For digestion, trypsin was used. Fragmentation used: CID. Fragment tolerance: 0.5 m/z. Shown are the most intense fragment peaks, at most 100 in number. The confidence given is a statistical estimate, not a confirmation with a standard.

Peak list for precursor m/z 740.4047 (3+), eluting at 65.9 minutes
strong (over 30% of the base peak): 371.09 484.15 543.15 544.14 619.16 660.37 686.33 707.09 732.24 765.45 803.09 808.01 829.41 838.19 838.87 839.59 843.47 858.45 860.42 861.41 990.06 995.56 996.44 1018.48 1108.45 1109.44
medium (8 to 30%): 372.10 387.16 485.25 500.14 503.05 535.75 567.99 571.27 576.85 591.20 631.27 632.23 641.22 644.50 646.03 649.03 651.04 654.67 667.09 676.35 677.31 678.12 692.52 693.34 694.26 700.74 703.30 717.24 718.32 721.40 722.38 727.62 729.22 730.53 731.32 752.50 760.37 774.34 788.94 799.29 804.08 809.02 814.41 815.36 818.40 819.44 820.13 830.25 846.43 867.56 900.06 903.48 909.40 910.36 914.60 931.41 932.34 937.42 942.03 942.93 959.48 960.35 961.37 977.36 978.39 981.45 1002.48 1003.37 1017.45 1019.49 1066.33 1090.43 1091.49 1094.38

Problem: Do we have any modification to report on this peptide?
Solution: The answer is no.

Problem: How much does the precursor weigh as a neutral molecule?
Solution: In daltons, 2218.192, from (m/z − 1.00728) × 3.

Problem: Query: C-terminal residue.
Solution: Arginine (R)

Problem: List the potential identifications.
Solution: WEGVLREIAYAAGATFLPVR
Estimated probability: 0.99

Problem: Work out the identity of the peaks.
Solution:
y_3	371.09
y_4	484.15
y_8	860.42
y_12++	619.16
y_6	732.24
y_9	931.41
y_5	631.27
y_10	1002.48
y_3 13C	372.10
y_4 13C	485.25